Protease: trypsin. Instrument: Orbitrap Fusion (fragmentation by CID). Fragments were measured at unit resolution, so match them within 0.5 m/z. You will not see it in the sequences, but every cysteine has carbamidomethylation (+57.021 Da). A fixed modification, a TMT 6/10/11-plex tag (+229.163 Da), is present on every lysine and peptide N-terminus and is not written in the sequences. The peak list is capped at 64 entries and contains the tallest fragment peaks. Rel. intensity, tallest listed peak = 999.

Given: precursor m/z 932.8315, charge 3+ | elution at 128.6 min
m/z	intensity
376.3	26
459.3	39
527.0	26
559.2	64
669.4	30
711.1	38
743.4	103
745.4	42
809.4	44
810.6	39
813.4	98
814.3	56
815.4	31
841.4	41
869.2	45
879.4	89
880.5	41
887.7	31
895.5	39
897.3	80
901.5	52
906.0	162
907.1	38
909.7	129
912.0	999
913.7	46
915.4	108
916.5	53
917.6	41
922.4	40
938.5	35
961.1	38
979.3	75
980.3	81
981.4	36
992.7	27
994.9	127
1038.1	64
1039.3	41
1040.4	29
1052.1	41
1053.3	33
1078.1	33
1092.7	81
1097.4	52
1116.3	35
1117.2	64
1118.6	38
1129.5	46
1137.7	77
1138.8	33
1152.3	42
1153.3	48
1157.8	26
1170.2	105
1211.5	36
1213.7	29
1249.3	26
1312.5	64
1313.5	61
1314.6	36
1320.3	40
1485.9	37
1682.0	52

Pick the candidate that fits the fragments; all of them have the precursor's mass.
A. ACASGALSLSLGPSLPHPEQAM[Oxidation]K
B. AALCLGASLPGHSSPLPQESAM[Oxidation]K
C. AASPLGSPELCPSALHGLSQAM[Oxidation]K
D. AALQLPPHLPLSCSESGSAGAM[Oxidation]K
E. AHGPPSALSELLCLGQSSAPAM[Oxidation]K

Answer C: AASPLGSPELCPSALHGLSQAM[Oxidation]K. Matched ions (b and y): 5 for A, 7 for B, 21 for C, 10 for D and 5 for E.

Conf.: high, 99%
Matched peaks: 376.3: y1 | 459.3: b3 | 669.4: b5 | 743.4: y12++ | 809.4: y5 | 813.4: b7 | 814.3: b7 isotope | 879.4: y14++ | 909.7: b16++ | 922.4: y6 | 979.3: y7 | 994.9: b18++ | 1038.1: b19++ | 1137.7: b21++ | 1312.5: b11 | 1313.5: b11 isotope